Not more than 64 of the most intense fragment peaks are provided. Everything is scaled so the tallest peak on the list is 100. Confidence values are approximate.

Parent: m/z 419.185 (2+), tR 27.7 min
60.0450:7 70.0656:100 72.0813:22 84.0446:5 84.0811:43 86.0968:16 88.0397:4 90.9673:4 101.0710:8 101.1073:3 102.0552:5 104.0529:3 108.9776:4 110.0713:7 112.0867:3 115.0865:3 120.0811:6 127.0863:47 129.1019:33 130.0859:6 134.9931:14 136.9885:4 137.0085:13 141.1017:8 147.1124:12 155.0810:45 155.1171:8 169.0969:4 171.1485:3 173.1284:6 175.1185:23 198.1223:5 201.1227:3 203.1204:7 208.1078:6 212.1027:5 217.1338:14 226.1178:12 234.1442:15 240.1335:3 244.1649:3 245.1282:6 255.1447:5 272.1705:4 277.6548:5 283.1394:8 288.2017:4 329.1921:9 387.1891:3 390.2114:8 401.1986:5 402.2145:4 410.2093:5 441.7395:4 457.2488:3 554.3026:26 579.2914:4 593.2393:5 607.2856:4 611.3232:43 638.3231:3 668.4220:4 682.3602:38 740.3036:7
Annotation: Imm-S at 60.0450, Imm-P at 70.0656, Imm-E-H2O at 84.0446, Imm-K-NH3 at 84.0811, Imm-D at 88.0397, Imm-K at 101.1073, Imm-E at 102.0552, Imm-F at 120.0811, y1-H2O at 129.1019, y1-NH3 at 130.0859, y1 at 147.1124, a2 at 217.1338, y2 at 234.1442, b2 at 245.1282, y5 at 593.2393, y6 at 740.3036
Top hit: PFEDDSK
Assignment confidence: 0.45
Observed mass: 836.355 Da

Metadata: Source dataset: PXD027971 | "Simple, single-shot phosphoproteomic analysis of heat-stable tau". The study's record names Macaca mulatta and Rattus norvegicus. Heat-stable (boiled, high salt, beta-mercaptoethanol) brain lysate; DTT or TCEP reduction, iodoacetamide alkylation, trypsin digestion, C18 desalting; total or TiO2-enriched phosphopeptides; nanoAcquity C18 140 min gradient, Q Exactive Plus, top-20 DDA HCD. Sample conditions: material: dorsolateral prefrontal cortex; time: 25.3 years of age; age group: aged; extract: heat-stable fraction, total lysate (unenriched). Proteolytic enzyme: trypsin.